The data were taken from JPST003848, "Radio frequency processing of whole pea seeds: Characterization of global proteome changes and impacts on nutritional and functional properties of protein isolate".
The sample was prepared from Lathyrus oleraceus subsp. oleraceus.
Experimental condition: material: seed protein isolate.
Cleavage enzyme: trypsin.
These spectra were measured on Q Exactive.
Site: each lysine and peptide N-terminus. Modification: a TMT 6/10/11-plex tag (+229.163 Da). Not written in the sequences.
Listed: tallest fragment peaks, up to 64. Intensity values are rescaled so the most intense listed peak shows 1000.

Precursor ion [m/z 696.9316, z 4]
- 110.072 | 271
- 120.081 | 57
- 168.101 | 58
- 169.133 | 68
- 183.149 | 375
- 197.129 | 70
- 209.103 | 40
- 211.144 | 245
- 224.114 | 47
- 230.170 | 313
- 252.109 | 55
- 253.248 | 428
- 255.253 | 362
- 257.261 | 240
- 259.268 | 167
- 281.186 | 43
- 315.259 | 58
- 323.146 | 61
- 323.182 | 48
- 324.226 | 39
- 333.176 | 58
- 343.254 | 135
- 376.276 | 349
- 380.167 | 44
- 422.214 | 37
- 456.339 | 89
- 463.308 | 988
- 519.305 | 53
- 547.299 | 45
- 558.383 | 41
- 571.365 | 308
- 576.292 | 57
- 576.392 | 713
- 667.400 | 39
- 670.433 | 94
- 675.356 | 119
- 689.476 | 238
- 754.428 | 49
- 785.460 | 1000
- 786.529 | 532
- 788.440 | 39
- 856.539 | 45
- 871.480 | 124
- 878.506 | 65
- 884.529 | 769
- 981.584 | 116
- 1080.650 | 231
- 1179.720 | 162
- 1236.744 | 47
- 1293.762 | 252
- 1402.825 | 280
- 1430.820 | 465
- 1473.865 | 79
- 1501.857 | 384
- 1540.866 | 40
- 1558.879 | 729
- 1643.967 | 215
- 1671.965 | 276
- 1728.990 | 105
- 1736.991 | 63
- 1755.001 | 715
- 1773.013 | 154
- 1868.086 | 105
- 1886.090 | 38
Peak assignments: 376.276 is y1 +K | 463.308 is y2 +S | 576.392 is y3 +L | 689.476 is y4 +L | 786.529 is y5 +P | 343.254 is b1 +L | 456.339 is b2 +I | 571.365 is b3 +D | 670.433 is b4 +V | 785.460 is b5 +D | 884.529 is b6 +V | 981.584 is b7 +P | 1080.650 is b8 +V | 1179.720 is b9 +V | 1236.744 is b10 +G | 1293.762 is b11 +G | 1430.820 is b12 +H | 1501.857 is b13 +A | 1558.879 is b14 +G | 1671.965 is b15 +I | 1773.013 is b16 +T | 1886.090 is b17 +I | 558.383 is y3-18 | 1540.866 is b14-18 | 1755.001 is b16-18 | 1868.086 is b17-18 | 315.259 is a1 | 856.539 is a6 | 1402.825 is a12 | 1473.865 is a13 | 1643.967 is a15 | 169.133 is internal-VP-28 | 183.149 is internal-LP-28 | 197.129 is internal-VP | 209.103 is internal-HA | 211.144 is internal-LP | 252.109 is internal-GGH | 323.146 is internal-GGHA | 324.226 is internal-ILP | 547.299 is internal-PVVGGH | 110.072 is imm H | 230.170 is cleaved tag
Putative IDs:
* LIDVDVPVVGGHAGITILPLLSK (prob. 0.99)
Elemental formula: C124[13C]8H224N28[15N]2O34 | Error: +1.5 ppm | Intensity explained: 83% | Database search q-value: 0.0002 | Observed mass: 2783.697 Da | Stretches of unproven order: none